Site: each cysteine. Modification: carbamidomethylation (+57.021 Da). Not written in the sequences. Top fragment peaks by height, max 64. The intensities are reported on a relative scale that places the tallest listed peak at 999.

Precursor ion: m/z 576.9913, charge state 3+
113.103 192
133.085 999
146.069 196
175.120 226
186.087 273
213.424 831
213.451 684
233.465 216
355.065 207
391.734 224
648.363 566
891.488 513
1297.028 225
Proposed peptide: GQGAVAGALLGSVSSSLVR (prob. 0.60) or other (prob. 0.40)
Measured neutral mass: 1727.952 Da
Annotation: 648.363 is y6 | 891.488 is y9 | 186.087 is b2 | 175.120 is y1

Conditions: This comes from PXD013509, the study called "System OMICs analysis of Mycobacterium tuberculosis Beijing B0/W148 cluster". Organism of origin: Mycobacterium tuberculosis. Experimental condition: material: cells; medium: Middlebrook 7H9 with OADC; extract: whole-cell lysate, in-gel trypsin digest. Cleaved with trypsin. Instrument used: Q Exactive.